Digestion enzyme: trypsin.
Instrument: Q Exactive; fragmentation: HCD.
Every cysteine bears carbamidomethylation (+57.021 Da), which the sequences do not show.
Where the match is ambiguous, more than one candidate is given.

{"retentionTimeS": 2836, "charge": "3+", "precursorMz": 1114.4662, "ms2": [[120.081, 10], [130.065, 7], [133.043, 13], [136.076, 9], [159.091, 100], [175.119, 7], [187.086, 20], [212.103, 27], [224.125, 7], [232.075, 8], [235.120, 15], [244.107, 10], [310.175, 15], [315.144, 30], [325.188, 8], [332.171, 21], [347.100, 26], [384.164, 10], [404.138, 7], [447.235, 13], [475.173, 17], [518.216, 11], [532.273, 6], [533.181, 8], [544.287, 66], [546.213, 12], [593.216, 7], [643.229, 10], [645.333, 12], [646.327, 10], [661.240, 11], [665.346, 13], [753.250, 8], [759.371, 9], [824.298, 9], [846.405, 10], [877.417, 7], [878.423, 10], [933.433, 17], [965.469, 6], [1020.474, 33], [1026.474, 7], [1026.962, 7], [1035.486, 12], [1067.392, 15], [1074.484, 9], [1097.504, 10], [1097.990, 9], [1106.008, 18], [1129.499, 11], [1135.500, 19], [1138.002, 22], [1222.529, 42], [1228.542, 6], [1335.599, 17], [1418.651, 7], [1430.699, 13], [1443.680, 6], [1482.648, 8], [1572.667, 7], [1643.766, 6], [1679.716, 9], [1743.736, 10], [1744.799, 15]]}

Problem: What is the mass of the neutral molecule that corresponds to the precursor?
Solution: Neutral mass = 3 × (m/z − 1.00728) = 3340.377 Da.

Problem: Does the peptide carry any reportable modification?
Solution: Yes. On the peptide: oxidation on M16 and oxidation on M17.

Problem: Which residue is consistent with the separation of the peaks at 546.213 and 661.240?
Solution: The gap comes to 115.027. The residue that fits is aspartate (D), residue mass 115.027.

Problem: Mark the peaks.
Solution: 310.175 = y2 | 447.235 = y3 | 224.125 = y3++ | 544.287 = y4 | 645.333 = y5 | 759.371 = y6 | 846.405 = y7 | 933.433 = y8 | 1020.474 = y9 | 1135.500 = y10 | 1222.529 = y11 | 1335.599 = y12 | 1482.648 = y13 | 1743.736 = y15 | 1138.002 = y20++ | 315.144 = b3 | 475.173 = b4 | 546.213 = b5 | 661.240 = b6 | 824.298 = b7 | 1067.392 = b9 | 1418.651 = y13-CH4SO | 1106.008 = y20-CH4SO++ | 1129.499 = y20-NH3++ | 643.229 = b6-H2O | 518.216 = a5 | 232.075 = int. CA | 235.120 = int. PH | 244.107 = int. GW | 347.100 = int. CAD | 404.138 = int. GWC | 532.273 = int. PSSFL | 533.181 = int. WCAD | 120.081 = immonium F | 133.043 = immonium C(cam) | 136.076 = immonium Y | 159.091 = immonium W

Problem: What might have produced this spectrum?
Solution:
  AGWCADYNEPSSFLNM[Oxidation]M[Oxidation]LSDSSSNTPHYK (secure)